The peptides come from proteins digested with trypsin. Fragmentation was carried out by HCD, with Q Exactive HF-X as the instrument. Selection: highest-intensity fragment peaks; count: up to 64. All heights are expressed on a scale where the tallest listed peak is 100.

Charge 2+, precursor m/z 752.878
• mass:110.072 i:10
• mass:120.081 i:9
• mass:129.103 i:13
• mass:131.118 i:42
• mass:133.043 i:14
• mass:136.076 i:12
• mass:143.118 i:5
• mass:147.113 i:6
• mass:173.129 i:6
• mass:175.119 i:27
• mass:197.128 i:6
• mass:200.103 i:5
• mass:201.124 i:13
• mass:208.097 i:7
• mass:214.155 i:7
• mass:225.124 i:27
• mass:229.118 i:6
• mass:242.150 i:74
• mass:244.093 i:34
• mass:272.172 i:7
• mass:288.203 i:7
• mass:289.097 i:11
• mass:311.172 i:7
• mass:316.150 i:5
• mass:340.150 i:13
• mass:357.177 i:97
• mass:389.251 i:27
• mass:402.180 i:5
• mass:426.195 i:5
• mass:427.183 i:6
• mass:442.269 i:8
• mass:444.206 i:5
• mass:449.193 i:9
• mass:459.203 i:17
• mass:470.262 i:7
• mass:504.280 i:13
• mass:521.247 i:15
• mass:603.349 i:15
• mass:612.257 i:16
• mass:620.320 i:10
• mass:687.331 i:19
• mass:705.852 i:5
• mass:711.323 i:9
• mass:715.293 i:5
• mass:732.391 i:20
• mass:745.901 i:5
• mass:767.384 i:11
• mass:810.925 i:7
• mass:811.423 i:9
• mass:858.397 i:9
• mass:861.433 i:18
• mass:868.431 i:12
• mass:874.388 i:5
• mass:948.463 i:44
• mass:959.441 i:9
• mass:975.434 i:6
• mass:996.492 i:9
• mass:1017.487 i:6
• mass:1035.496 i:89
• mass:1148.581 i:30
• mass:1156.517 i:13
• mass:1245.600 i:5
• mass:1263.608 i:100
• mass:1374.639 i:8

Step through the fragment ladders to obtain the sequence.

The neutral mass of the precursor (m/z 752.878, 2+) is 1503.741 Da.

Here is the y series, read from the C-terminus and starting from water plus a proton (19.018):
y1 175.119: +156.101 = R
y2 288.203: +113.084 = L/I
y3 389.251: +101.048 = T
y4 504.280: +115.029 = D
y 861.433: +357.153 = an unassigned stretch
y 948.463: +87.030 = S
y 1035.496: +87.033 = S
y 1148.581: +113.085 = L/I
y 1263.608: +115.027 = D
What is left from the last y ion to MH+: 241.14 = a mass that would fit L/I + Q

b ladder, read from the N-terminal end, beginning with a proton (1.007):
b2 242.150: +241.143 = a mass that would fit L/I + Q
b3 357.177: +115.027 = D
b4 470.262: +113.085 = L/I

The steps fix (241.143 Da)DLSS(357.153 Da)DTLR, where a mass stands for residues that they leave open. Read L as L or I.

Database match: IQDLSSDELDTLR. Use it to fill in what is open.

- IQ: calculated 241.143, observed 241.143
- DEL: calculated 357.154, observed 357.153
Calculated mass 1503.742 Da; observed 1503.741 Da.

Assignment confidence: 0.98
Assigned peaks:
internal LS-CO: 173.129
y1+: 175.119
internal LS: 201.124
a2+: 214.155
b2-NH3+: 225.124
internal DL: 229.118
b2+: 242.150
internal QD: 244.093
y2+: 288.203
internal DLS: 316.150
b3-NH3+: 340.150
b3+: 357.177
y3+: 389.251
a4+: 442.269
internal QDLS: 444.206
b4+: 470.262
y4+: 504.280
y12-H2O++: 687.331
y7+: 861.433
y8+: 948.463
y9-H2O+: 1017.487
y9+: 1035.496
y10+: 1148.581
y11-H2O+: 1245.600
y11+: 1263.608
y12-NH3+: 1374.639